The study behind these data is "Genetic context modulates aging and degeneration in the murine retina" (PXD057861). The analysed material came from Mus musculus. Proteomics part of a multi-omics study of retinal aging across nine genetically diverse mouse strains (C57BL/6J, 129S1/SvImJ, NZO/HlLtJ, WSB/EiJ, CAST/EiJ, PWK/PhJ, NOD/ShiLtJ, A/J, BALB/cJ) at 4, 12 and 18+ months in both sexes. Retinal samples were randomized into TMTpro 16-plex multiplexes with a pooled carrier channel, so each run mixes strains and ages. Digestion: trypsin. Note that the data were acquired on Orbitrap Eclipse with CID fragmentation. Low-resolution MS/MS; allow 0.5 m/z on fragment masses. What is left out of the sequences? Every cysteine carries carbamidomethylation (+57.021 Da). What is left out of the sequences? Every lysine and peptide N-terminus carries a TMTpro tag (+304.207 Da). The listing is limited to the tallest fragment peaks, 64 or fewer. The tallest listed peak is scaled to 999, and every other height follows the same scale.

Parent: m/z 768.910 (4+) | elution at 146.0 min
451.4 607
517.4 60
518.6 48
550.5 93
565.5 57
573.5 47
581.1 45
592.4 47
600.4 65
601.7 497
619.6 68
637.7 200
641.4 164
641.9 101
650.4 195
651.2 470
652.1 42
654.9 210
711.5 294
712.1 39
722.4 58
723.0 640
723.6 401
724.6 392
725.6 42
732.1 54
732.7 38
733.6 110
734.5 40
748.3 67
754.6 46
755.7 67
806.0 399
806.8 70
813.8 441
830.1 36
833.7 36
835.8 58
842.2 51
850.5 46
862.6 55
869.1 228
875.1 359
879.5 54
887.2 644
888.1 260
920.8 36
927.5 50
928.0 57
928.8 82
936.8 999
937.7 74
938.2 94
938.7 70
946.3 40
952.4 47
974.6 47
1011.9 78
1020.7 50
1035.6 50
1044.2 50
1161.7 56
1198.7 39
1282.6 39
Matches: {"ASTDLQDYTYYFVPAPWLSVK": 0.99}
Mods: only the fixed ones
Chemical formula: C134[13C]14H216N26[15N]4O40
Calculated monoisotopic mass: 3071.6141 Da
Share of listed intensity explained: 55%
Bonds covered: 11 of 20
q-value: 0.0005
Annotation: y1 at 451.4 | y2 at 550.5 | y8++ at 601.7 | y3-H2O at 619.6 | y3 at 637.7 | y9++ at 651.2 | b10-H2O++ at 723.0 | b10++ at 732.1 | y4-NH3 at 733.6 | y4-NH3 13C at 734.5 | y11++ at 806.0 | b11++ at 813.8 | b12++ at 887.2 | b6 at 920.8 | y5 or b13++ at 936.8 | y13++ at 938.2 | b15++ at 1020.7 | b7 at 1035.6 | b8 at 1198.7